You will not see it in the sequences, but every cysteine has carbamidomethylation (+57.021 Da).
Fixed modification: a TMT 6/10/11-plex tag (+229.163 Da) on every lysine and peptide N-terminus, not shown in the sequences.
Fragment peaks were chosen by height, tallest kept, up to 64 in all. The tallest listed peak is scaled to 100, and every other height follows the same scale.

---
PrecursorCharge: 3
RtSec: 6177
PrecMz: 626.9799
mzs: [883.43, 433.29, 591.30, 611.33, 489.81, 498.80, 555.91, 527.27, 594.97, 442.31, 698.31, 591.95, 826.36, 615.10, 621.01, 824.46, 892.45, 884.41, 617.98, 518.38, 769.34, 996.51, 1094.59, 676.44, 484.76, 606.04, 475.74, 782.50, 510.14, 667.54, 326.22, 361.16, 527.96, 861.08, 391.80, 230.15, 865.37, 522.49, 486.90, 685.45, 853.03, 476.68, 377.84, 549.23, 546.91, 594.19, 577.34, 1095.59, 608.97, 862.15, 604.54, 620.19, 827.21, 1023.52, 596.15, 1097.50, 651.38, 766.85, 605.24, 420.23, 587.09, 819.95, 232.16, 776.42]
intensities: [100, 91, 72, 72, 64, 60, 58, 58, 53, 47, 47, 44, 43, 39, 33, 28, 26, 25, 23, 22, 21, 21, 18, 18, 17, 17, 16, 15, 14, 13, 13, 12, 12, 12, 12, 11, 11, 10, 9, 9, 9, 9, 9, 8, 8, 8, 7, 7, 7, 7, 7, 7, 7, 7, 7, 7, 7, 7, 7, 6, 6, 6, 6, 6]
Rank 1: IHGGGMTLGGASTYDGR (0.99)
PTMs: only the fixed ones
Molecular formula: C76[13C]4H128N23[15N]O26S
Monoisotopic mass: 1877.9257 Da
Intensity explained: 65%
Bonds covered: 10 of 16
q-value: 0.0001
From protein: Liver carboxylesterase 1F (Ces1f, Q64573)
Protein's organism: Rattus norvegicus
Specificity: one end was not made by the enzyme
Assignments:
y(2): 232.16
b(5) 2+: 326.22
b(6) 2+: 391.80
y(9) 2+ or b(7) 2+: 442.31
b(8)-H2O 2+ or y(10)-H2O 2+: 489.81
y(10) 2+ or b(8) 2+: 498.80
y(4): 510.14
b(9)-H2O 2+: 518.38
b(9) 2+: 527.27
b(10)-H2O 2+: 546.91
y(11) 2+: 549.23
b(10) 2+: 555.91
b(4)-NH3: 577.34
b(11) 2+: 591.30
y(5): 611.33
y(12) 2+: 615.10
precursor-H2O 3+: 621.01
b(5): 651.38
b(13)-H2O 2+: 676.44
b(13) 2+: 685.45
y(6): 698.31
b(14) 2+: 766.85
y(7): 769.34
b(6): 782.50
b(15) 2+: 824.46
y(8): 826.36
y(8) M+1: 827.21
b(16) 2+: 853.03
y(9)-H2O or b(7)-H2O: 865.37
y(9) or b(7): 883.43
y(10) or b(8): 996.51
y(11): 1097.50

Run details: Sample: Rattus norvegicus. Sample conditions: strain: Han Wistar (RjHan:WI); time: 12 weeks on diet; diet: CDAA and CSAA animals mixed in one TMT plex. Digest: trypsin. MS2 spectra: CID, acquired on Orbitrap Fusion Lumos. Expect fragment mass errors of up to 0.5 m/z.